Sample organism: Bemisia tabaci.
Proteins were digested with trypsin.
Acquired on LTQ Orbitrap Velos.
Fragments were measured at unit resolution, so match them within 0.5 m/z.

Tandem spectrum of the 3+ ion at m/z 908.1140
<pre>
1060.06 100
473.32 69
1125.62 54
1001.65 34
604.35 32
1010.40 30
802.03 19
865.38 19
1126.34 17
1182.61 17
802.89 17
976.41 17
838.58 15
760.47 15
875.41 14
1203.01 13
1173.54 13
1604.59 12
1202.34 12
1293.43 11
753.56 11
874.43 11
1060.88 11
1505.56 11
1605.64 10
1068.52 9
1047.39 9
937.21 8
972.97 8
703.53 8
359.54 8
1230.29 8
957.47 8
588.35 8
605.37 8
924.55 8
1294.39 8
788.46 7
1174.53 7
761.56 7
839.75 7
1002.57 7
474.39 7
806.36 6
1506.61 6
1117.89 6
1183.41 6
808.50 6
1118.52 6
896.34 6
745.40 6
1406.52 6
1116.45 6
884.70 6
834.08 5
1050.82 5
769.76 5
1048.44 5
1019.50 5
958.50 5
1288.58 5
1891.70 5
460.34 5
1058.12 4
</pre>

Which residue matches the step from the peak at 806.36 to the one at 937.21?
The interval measures 130.85 and matches methionine (M), residue mass 131.04.

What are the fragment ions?
473.32 -> y4; 604.35 -> y5 +M; 703.53 -> y6 +V; 760.47 -> y7 +G; 875.41 -> y8 +D; 976.41 -> y9 +T; 1047.39 -> y10 +A; 1118.52 -> y11 +A; 1068.52 -> y21++; 1182.61 -> y24++ +TGA; 460.34 -> b4; 588.35 -> b6 +GA; 806.36 -> b8 +SM; 937.21 -> b9 +M; 1293.43 -> b13; 1406.52 -> b14 +L; 1505.56 -> b15 +V; 753.56 -> b15++; 1604.59 -> b16 +V; 838.58 -> b17++ +A; 924.55 -> b19++ +AT; 1010.40 -> b21++ +DG; 1060.06 -> b22++ +V; 1125.62 -> b23++ +M; 1288.58 -> b26++ +PQT; 788.46 -> b8-H2O; 972.97 -> b20-H2O++; 1001.65 -> b21-H2O++; 1116.45 -> b23-H2O++; 865.38 -> b18-H2O++ or b18-NH3++; 474.39 -> y4 M+1; 605.37 -> y5 M+1; 761.56 -> y7 M+1; 1048.44 -> y10 M+1; 1294.39 -> b13 M+1; 1506.61 -> b15 M+1; 1605.64 -> b16 M+1

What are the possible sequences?
NMITGASMMDGAILVVAATDGVMPQTK
Match confidence: 99%

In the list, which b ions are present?
b4, b6, b8, b9, b13, b14, b15, b16, b17, b19, b21, b22, b23 and b26.

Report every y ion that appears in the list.
y4, y5, y6, y7, y8, y9, y10, y11, y21 and y24.

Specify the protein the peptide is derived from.
Elongation factor Tu (BEMITA_LOCUS9145, A0A9P0F3I3), residues 143 to 169.